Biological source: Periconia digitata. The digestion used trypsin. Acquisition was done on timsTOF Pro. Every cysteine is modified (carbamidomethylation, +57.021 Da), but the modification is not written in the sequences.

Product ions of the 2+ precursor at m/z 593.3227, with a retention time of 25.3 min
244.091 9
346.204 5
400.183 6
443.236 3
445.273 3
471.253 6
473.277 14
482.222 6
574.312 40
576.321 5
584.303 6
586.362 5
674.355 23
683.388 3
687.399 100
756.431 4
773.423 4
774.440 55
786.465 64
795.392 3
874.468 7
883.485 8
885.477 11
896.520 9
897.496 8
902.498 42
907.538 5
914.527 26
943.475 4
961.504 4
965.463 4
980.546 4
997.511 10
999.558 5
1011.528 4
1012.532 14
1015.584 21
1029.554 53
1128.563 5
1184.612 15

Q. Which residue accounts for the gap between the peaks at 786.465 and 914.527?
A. A difference of 128.062 is observed; it matches glutamine (Q), residue mass 128.059.

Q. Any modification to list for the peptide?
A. Modifications to report: none.

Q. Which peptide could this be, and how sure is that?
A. GVDQVIEVAGAK (99%)

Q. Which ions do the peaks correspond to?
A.
244.09	int. DQ
346.20	y4+
400.18	b4+
445.27	y5+
482.22	b5-NH3+
574.31	y6+
687.40	y7+
786.47	y8+
896.52	y9-H2O+
897.50	y9-NH3+
914.53	y9+
1011.53	y10-H2O+
1012.53	y10-NH3+
1029.55	y10+

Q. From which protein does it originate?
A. Enoyl reductase (ER) domain-containing protein (PDIGIT_LOCUS12543, A0A9W4UNU6), residues 260 to 271.

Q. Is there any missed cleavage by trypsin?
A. The peptide contains none.

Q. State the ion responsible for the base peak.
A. m/z: 687.399 | Ion: y7+ | Description: the last 7 residues (IEVAGAK), charge 1+

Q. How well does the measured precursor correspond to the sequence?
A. We calculate m/z 593.3273, so the error is -7.8 ppm.